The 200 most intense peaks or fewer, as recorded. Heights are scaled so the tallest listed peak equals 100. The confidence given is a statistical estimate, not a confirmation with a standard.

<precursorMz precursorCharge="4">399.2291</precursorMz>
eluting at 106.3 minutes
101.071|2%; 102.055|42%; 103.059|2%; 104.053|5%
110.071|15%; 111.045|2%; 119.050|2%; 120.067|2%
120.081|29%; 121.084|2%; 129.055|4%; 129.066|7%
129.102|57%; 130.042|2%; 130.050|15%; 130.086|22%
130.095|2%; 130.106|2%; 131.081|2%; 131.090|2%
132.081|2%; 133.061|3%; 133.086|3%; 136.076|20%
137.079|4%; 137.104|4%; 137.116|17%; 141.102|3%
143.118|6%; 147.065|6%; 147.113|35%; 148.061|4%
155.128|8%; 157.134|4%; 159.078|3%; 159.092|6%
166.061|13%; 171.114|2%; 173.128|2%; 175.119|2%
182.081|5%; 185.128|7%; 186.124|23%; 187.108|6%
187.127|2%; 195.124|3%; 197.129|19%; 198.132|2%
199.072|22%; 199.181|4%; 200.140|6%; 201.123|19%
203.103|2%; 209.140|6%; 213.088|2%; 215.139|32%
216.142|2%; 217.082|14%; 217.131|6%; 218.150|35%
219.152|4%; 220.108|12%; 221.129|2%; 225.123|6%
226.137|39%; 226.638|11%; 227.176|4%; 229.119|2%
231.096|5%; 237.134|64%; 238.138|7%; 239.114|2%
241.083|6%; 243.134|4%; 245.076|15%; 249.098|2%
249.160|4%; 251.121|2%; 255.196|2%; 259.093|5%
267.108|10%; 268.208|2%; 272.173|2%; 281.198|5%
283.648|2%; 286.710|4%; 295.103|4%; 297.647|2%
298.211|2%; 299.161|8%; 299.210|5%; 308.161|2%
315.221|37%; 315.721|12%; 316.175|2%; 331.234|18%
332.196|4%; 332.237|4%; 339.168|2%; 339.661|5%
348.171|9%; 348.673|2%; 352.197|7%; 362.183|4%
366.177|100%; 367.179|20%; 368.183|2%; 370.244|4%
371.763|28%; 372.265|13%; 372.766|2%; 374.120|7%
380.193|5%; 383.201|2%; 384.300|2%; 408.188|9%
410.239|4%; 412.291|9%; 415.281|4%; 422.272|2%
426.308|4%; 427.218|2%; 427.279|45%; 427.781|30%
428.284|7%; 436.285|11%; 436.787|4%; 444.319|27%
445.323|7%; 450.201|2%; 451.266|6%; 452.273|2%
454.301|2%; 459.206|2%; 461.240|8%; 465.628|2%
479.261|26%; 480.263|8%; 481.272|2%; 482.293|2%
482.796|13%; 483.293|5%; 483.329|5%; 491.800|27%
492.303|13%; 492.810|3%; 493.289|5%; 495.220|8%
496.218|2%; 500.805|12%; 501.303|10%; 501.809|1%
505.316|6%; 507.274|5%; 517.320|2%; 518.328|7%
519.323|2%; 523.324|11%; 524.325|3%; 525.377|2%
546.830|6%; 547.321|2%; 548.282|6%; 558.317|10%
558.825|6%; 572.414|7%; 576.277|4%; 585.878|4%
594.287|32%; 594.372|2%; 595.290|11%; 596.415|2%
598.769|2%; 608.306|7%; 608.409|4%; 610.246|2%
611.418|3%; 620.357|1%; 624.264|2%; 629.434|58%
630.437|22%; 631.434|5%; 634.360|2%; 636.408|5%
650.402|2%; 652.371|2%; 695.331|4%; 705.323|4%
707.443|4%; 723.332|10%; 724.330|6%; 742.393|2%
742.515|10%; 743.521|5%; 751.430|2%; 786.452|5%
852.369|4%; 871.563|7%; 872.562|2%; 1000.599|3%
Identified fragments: y1 +K = 147.113, y2 +A = 218.150, y3 +L = 331.234, y4 +L = 444.319, y5 +K = 572.414, y5++ = 286.710, y6 +G = 629.434, y6++ = 315.221, y7 +I = 742.515, y7++ = 371.763, y8 +E = 871.563, y8++ = 436.285, y9 +E = 1000.599, y9++ = 500.805, y10++ +N(deam) = 558.317, y11+++ +L = 410.239, b2 +VH = 237.134, b3 +E = 366.177, b4 +L = 479.261, b5 +N(deam) = 594.287, b5++ = 297.647, b6 +E = 723.332, b7 +E = 852.369, y1-H2O = 129.102, y1-NH3 = 130.086, y2-H2O = 200.140, y2-NH3 = 201.123, y4-H2O = 426.308, y8-H2O++ = 427.279, y9-H2O++ = 491.800, b3-H2O = 348.171, b5-H2O = 576.277, b6-H2O = 705.323, a2 = 209.140, a4 = 451.266, a6 = 695.331, internal-IG-CO = 143.118, internal-LA-CO = 157.134, internal-IG = 171.114, internal-LA = 185.128, internal-GK = 186.124, internal-LL-CO = 199.181, internal-EL-CO = 215.139, internal-N(deam)E-CO = 217.082, internal-EL-H2O = 225.123, internal-LL = 227.176, internal-LN(deam) = 229.119, internal-EE-CO = 231.096, internal-HE-CO = 239.114, internal-EE-H2O = 241.083, internal-EL = 243.134, internal-N(deam)E = 245.076, internal-HE-H2O = 249.098, internal-EE = 259.093, internal-HE = 267.108, internal-LLA = 298.211, internal-IGK = 299.210, internal-HEL-H2O = 362.183, internal-N(deam)EE = 374.120, internal-HEL = 380.193, internal-IGKL = 412.291, internal-HELN(deam) = 495.220, imm E = 102.055, imm H = 110.071, imm E M+1 = 103.059, internal-GK M+1 = 187.127, internal-EL-CO M+1 = 216.142, y2 M+1 = 219.152, b2 M+1 = 238.138, y6++ M+1 = 315.721, y3 M+1 = 332.237, b3 M+1 = 367.179, b3 M+2 = 368.183, y7++ M+1 = 372.265, y7++ M+2 = 372.766, y8-H2O++ M+1 = 427.781, y8-H2O++ M+2 = 428.284, y8++ M+1 = 436.787, y4 M+1 = 445.323, a4 M+1 = 452.273, b4 M+1 = 480.263, y9-H2O++ M+1 = 492.303, y9++ M+1 = 501.303, y9++ M+2 = 501.809, b5 M+1 = 595.290, y6 M+1 = 630.437, b6 M+1 = 724.330, y7 M+1 = 743.521, y8 M+1 = 872.562
Hits:
1. VHELN(deam)EEIGKLLAK (confidence 99%)
Modifications: deamidation on N5
Precursor mass error: +6.2 ppm
Intensity explained: 69%
Bonds covered: 12 of 13
Residues whose order the peaks leave open: V1-H2

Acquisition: The biological material was derived from Homo sapiens. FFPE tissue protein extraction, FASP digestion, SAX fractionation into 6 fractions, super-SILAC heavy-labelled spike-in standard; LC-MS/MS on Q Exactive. Recorded for this sample: material: prostate tissue, FFPE radical prostatectomy; extract: whole cell protein extract, FASP digest; method: super-SILAC spike-in, SAX fractionation, Q Exactive. Digestion: trypsin. Ion dissociation was performed by HCD.